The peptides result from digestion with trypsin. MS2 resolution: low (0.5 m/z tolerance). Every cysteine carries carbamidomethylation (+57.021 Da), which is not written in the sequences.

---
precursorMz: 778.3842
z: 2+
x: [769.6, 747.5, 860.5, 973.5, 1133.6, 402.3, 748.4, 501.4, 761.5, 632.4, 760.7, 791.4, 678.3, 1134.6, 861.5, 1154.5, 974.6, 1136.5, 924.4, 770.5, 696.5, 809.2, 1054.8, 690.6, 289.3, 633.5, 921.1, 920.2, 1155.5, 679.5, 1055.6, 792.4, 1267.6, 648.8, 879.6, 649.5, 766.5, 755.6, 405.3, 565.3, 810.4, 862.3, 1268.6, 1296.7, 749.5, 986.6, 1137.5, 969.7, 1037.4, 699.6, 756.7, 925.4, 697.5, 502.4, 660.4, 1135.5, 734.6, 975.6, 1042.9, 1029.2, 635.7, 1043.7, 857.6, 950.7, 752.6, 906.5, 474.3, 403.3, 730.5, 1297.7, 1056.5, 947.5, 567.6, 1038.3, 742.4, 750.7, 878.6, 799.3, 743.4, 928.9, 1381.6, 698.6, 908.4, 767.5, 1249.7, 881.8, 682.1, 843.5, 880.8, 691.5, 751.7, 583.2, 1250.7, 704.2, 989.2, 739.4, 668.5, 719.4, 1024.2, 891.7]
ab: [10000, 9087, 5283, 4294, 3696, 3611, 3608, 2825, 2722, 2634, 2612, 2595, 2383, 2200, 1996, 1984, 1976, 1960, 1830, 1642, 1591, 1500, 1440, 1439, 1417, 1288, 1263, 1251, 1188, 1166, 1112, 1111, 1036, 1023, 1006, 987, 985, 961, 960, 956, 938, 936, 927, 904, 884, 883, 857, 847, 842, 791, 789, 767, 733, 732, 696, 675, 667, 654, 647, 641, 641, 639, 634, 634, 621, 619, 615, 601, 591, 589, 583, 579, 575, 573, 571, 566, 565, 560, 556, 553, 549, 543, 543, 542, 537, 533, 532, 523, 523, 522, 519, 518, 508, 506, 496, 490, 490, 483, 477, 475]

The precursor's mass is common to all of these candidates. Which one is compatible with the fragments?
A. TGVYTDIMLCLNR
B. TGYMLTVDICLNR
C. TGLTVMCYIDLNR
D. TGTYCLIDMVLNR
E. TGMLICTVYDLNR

TGTYCLIDMVLNR (D).

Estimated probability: 99%
Annotated peaks: 289.3 y2 | 402.3 y3 | 501.4 y4 | 632.4 y5 | 747.5 y6 | 860.5 y7 | 973.5 y8 | 1133.6 y9 | 1296.7 y10 | 583.2 b5 | 696.5 b6 | 924.4 b8 | 1154.5 b10 | 1267.6 b11 | 1381.6 b12 | 730.5 y6-NH3 | 843.5 y7-NH3 | 405.3 b4-H2O | 565.3 b5-H2O | 678.3 b6-H2O | 791.4 b7-H2O | 906.5 b8-H2O | 1136.5 b10-H2O | 1249.7 b11-H2O | 769.6 parent-H2O++ | 403.3 y3 isotope | 502.4 y4 isotope | 633.5 y5 isotope | 679.5 b6-H2O isotope | 697.5 b6 isotope | 748.4 y6 isotope | 792.4 b7-H2O isotope | 861.5 y7 isotope | 925.4 b8 isotope | 974.6 y8 isotope | 1134.6 y9 isotope | 1137.5 b10-H2O isotope | 1155.5 b10 isotope | 1250.7 b11-H2O isotope | 1268.6 b11 isotope | 1297.7 y10 isotope